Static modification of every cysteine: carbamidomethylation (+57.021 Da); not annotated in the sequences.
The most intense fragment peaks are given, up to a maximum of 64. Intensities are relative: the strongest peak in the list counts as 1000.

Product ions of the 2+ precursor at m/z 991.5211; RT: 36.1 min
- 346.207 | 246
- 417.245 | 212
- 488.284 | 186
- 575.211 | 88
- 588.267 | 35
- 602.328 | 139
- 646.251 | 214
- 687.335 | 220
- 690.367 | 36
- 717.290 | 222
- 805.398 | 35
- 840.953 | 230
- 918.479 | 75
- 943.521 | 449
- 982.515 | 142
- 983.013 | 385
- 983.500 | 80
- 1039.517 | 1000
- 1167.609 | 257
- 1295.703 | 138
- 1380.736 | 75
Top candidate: VSDATNVKKPAGPDQANAAK - 90%
PTMs: none; Formula: C83H140N26O30; Species: Pseudomonas putida
Interpreted peaks: 588.27: b6, 602.33: y6, 687.34: b7, 840.95: y17++, 918.48: b19++, 943.52: b9, 982.52: precursor-H2O++, 983.01: precursor-NH3++, 1039.52: y11, 1167.61: y12, 1295.70: y13, 1380.74: b14

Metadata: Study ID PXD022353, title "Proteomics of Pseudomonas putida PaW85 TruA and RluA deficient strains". Sample origin: Pseudomonas putida KT2440. The sample was digested using trypsin. Instrument | LTQ Orbitrap XL.